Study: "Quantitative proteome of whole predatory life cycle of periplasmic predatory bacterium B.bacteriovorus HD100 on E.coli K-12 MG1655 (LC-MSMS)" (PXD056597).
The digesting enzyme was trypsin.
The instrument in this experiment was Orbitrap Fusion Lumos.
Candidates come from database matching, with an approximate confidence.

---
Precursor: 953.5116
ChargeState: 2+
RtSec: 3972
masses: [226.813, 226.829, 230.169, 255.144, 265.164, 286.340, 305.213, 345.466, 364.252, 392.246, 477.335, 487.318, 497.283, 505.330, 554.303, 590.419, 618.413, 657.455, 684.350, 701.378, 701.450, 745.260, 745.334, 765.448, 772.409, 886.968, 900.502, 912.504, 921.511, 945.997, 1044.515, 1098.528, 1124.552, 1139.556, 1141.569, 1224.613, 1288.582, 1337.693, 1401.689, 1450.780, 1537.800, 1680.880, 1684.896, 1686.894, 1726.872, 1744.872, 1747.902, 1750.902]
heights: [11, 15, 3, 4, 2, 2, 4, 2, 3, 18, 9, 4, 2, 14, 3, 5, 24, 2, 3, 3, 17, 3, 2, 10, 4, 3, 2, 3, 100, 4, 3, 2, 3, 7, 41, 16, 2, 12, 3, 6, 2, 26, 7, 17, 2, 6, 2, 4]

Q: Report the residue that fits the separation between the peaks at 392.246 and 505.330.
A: The difference is 113.084, which corresponds to leucine or isoleucine (L/I), residue mass 113.084.

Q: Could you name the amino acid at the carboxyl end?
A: It is arginine (R).

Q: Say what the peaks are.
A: y4 at 497.28; y5 +G at 554.30; y6 +F at 701.38; y7 +A at 772.41; y11 at 1044.52; y12 +P at 1141.57; y14 +LM[Oxidation] at 1401.69; b1 +[TMTpro]-S at 392.25; b2 +I at 505.33; b3 +L at 618.41; b4 +M[Oxidation] at 765.45; y2-17 at 255.14; y6-17 at 684.35; y12-17 at 1124.55; y13-64 at 1224.61; y14-64 at 1337.69; y15-64 at 1450.78; b2-18 at 487.32; b4-64 at 701.45; a1 at 364.25; a2 at 477.34; a3 at 590.42; p-64(2+) at 921.51; whole tag at 305.21

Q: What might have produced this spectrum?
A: [TMTpro]-SILM[Oxidation]PGGGTAFGPQPR
Reliability: firm

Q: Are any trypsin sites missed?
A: It has none.

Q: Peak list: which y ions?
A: y4, y5, y6, y7, y11, y12 and y14.